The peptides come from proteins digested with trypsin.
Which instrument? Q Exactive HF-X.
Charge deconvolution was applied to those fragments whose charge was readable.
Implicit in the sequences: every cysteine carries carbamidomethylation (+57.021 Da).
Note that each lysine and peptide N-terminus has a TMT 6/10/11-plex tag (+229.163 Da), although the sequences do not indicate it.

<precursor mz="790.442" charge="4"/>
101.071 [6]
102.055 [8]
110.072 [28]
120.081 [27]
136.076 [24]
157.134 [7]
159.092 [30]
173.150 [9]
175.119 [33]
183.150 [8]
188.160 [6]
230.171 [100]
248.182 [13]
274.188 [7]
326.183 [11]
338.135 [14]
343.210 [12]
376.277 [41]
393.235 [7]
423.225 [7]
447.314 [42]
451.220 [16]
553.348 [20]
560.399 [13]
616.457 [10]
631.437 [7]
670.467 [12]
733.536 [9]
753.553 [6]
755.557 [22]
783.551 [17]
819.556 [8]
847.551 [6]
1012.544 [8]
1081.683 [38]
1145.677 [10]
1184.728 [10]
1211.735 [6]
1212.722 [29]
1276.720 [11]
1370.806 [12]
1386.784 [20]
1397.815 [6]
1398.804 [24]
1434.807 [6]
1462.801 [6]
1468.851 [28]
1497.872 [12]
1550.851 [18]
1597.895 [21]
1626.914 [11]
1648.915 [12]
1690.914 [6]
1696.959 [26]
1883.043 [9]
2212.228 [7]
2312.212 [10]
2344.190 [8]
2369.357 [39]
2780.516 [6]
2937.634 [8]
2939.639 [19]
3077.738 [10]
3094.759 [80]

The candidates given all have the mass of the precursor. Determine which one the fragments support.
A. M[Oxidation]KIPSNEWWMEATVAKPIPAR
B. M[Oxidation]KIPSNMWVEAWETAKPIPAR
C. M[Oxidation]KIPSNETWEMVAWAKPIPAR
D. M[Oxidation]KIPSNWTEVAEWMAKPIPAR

Selected: B, M[Oxidation]KIPSNMWVEAWETAKPIPAR.

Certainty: confident
Fragment matches: 102.055 is immonium E; 159.092 is immonium W; 175.119 is y1; 230.171 is whole tag; 326.183 is y3-NH3; 343.210 is y3; 553.348 is y5; 670.467 is b2-CH4SO; 783.551 is b3-CH4SO; 819.556 is a3; 847.551 is b3; 1081.683 is b6-CH4SO; 1145.677 is b6; 1211.735 is y9; 1212.722 is b7-CH4SO; 1276.720 is b7; 1397.815 is y10; 1398.804 is b8-CH4SO; 1434.807 is a8; 1462.801 is b8; 1468.851 is y11; 1497.872 is b9-CH4SO; 1597.895 is y12; 1626.914 is b10-CH4SO; 1690.914 is b10; 1696.959 is y13; 1883.043 is y14; 2312.212 is y18